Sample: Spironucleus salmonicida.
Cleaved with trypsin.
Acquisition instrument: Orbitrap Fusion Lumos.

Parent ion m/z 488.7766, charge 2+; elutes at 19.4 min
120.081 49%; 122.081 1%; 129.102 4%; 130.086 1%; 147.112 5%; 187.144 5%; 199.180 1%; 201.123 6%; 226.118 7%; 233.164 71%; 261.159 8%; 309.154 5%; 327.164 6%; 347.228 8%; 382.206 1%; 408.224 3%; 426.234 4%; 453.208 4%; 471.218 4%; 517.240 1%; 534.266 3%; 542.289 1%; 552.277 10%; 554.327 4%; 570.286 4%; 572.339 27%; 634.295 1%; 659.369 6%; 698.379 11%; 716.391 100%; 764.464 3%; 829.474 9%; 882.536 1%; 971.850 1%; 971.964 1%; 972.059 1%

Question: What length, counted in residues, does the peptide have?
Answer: 9 residues long.

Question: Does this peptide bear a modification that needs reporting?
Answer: No, there is none to report.

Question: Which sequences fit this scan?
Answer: FIGSPQTVK
Estimated confidence: 99%

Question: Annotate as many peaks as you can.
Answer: 147.112 [y1]; 347.228 [y3]; 572.339 [y5]; 659.369 [y6]; 716.391 [y7]; 829.474 [y8]; 261.159 [b2]; 129.102 [y1-H2O]; 130.086 [y1-NH3]; 554.327 [y5-H2O]; 698.379 [y7-H2O]; 233.164 [a2]; 201.123 [internal-TV]; 226.118 [internal-PQ]; 309.154 [internal-PQT-H2O]; 327.164 [internal-PQT]; 426.234 [internal-PQTV]; 120.081 [Imm-F]